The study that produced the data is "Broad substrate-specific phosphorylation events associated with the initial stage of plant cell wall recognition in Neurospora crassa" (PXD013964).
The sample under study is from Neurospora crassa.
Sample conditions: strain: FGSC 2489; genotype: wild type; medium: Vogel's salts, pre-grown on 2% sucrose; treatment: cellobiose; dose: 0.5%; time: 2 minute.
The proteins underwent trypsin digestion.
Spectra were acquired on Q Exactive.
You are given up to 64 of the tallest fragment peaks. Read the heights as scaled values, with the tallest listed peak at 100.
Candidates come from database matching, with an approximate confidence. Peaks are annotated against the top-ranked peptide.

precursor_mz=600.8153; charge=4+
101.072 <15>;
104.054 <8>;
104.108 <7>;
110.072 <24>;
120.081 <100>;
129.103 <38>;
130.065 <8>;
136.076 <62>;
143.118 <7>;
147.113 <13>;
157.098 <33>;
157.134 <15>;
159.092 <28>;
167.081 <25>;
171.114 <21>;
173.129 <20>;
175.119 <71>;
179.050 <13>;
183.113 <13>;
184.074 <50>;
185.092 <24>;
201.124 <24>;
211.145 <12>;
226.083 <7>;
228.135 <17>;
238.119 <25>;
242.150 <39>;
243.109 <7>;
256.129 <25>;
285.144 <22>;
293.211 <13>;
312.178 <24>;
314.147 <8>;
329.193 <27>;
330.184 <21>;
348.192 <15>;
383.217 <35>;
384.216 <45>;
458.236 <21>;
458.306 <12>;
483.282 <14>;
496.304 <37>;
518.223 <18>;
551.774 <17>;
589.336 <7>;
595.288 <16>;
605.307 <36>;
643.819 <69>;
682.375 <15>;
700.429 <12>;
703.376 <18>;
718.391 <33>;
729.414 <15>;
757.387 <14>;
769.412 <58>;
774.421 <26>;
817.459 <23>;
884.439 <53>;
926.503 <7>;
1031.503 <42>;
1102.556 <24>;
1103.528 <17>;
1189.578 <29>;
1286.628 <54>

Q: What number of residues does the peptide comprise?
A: The peptide has 22 residues.

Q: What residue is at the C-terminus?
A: R = arginine.

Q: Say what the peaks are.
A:
- y1, 175.12
- y2, 312.18
- y3, 383.22
- y4, 496.30
- y5, 682.38
- y5^3, 228.14
- y6, 769.41
- y7, 884.44
- y8, 1031.50
- y9, 1102.56
- y9^2, 551.77
- y10, 1189.58
- y10^2, 595.29
- y11, 1286.63
- y11^2, 643.82
- y14^2, 757.39
- b2, 201.12
- b3, 348.19
- b5, 589.34
- b6, 703.38
- b7, 774.42
- b2-H2O, 183.11
- b3-H2O, 330.18
- b9-H2O, 926.50
- a2, 173.13
- int(IG-CO), 143.12
- int(PS-CO), 157.10
- int(PS-H2O), 167.08
- int(IG), 171.11
- int(PS), 185.09
- int(PSA-H2O), 238.12
- int(LQ), 242.15
- int(QN), 243.11
- int(PSA), 256.13
- int(QNA), 314.15
- int(PSAFD), 518.22
- Q immonium, 101.07
- H immonium, 110.07
- F immonium, 120.08
- W immonium, 159.09

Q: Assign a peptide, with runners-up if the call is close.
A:
1. LSFLQNAIGAVPSAFDSWLAHR | near certain, 99%